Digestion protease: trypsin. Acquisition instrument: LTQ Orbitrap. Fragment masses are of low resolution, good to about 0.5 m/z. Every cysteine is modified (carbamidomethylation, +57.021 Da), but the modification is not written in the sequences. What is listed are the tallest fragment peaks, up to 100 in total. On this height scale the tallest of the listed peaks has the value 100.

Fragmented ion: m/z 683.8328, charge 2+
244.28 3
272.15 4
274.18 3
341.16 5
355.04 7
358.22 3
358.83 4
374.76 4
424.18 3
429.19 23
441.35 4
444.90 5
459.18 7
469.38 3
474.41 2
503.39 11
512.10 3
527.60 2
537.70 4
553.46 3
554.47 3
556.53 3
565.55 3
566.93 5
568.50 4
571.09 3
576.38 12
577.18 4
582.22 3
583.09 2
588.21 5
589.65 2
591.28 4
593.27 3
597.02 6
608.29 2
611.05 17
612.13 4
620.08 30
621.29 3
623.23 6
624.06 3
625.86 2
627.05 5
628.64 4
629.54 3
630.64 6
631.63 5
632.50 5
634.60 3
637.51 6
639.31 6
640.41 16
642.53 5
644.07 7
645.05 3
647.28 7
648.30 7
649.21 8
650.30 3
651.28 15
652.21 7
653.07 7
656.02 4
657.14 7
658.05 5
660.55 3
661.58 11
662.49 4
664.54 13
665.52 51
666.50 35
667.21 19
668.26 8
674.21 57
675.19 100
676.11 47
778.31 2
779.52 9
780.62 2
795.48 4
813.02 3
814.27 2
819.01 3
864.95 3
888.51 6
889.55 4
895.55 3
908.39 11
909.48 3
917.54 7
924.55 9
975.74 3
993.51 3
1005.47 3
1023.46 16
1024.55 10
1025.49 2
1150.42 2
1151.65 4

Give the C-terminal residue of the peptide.
Lysine, symbol K.

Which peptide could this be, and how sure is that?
{"NTKDEFEERAK": "confident"}

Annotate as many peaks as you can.
- parent-H2O 2+, 675.19
- b10 2+, 611.05
- y8, 1023.46
- y9 2+, 576.38
- y7, 908.39
- y4 or y8-H2O 2+, 503.39
- y8 isotope, 1024.55
- y6, 779.52
- b4, 459.18
- b5, 588.21
- y9, 1151.65
- y8-H2O, 1005.47
- y7 isotope, 909.48
- y6 isotope, 780.62

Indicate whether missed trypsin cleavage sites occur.
2, after K3 and R9.